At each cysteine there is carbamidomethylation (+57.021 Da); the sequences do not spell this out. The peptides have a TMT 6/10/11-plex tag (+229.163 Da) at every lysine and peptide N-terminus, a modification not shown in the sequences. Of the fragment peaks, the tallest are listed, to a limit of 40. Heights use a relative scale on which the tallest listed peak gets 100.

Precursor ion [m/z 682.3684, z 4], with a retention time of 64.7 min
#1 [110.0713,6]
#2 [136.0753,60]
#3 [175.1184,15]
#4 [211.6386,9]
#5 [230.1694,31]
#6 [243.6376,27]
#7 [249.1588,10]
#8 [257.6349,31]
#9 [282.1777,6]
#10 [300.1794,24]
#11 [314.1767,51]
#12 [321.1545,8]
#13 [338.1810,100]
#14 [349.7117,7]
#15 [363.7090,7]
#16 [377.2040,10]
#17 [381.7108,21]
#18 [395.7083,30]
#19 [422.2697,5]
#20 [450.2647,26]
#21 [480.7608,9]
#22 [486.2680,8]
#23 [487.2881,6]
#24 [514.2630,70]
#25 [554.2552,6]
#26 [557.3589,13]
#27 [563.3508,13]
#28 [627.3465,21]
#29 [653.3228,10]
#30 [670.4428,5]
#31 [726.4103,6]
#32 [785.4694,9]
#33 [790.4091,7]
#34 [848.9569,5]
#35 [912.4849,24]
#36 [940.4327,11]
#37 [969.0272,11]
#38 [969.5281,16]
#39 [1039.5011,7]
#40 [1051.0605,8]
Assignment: M(+15.99)HLYLGAAKVEVGTEVTDYR (confidence 99%)
Mass error: -2.6 ppm | Explained intensity: 81% | Bonds covered: 13 of 19 | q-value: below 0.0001 | Species: Mus musculus | Order taken from the database: A7-K9, V10-E11, G13-E15, T17-D18
Matched peaks: 110.0713 [immonium H], 136.0753 [immonium Y], 175.1184 [y1], 230.1694 [whole tag], 257.6349 [b2²⁺], 314.1767 [b3²⁺], 321.1545 [y2-NH3], 338.1810 [y2], 377.2040 [b1], 395.7083 [b4²⁺], 450.2647 [b2-CH4SO], 480.7608 [b6²⁺], 486.2680 [a2], 487.2881 [b9³⁺], 514.2630 [b2], 554.2552 [y4], 557.3589 [internal-GAAK], 563.3508 [b3-CH4SO], 627.3465 [b3], 653.3228 [y5], 726.4103 [b4-CH4SO], 790.4091 [b4], 912.4849 [y15²⁺], 940.4327 [y8], 969.0272 [y16²⁺], 969.5281 [y16²⁺+i], 1039.5011 [y9]

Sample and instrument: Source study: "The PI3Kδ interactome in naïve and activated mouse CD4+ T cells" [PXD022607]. Sample from Mus musculus. Sample conditions: material: CD4+ T cell blasts; extract: streptavidin affinity purification; mixed: p110δ-AviTag vs control pull-down, unstimulated vs TCR-stimulated. Digestion enzyme: trypsin. Fragmentation was carried out by HCD, with Q Exactive Plus as the instrument.